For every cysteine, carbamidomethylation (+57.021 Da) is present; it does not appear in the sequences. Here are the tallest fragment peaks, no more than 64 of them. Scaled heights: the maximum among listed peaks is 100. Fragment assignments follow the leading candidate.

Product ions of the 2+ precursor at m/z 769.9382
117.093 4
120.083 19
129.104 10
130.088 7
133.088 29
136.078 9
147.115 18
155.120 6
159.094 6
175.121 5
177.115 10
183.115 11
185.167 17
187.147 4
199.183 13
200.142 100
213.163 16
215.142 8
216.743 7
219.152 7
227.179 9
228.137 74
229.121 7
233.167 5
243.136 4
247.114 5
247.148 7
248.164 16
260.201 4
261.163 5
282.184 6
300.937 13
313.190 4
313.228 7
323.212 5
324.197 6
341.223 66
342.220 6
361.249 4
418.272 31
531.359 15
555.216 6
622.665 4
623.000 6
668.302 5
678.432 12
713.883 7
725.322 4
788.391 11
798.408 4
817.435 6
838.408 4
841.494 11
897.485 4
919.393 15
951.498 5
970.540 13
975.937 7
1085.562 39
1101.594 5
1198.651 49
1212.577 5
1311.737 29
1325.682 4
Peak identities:
- imm F, 120.083
- y1-H2O, 129.104
- y1-NH3, 130.088
- imm Y, 136.078
- y1, 147.115
- IT-CO internal, 187.147
- LL-CO internal, 199.183
- a2, 200.142
- IT internal, 215.142
- LL internal, 227.179
- b2, 228.137
- LD internal, 229.121
- FI-CO internal, 233.167
- y2, 248.164
- FI internal, 261.163
- a3, 313.228
- b3-H2O, 323.212
- b3-NH3, 324.197
- b3, 341.223
- y3, 361.249
- y4, 418.272
- y5, 531.359
- DEYF internal, 555.216
- y6, 678.432
- y7, 841.494
- y8, 970.540
- y9, 1085.562
- y10, 1198.651
- y11, 1311.737
Peptide matches:
  NLLLDEYFIGITK	firm
Mods: none; Molecular formula: C73H115N15O21; Error: +14.7 ppm; Explained intensity: 69%; Neutral mass: 1537.862 Da

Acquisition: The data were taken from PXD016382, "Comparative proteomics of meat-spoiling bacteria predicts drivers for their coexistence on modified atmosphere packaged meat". Sample details: material: bacterial cells; medium: meat simulation medium; time: exponential growth phase. enzyme=trypsin. Instrument used: Q Exactive HF-X. Fragmentation used: HCD.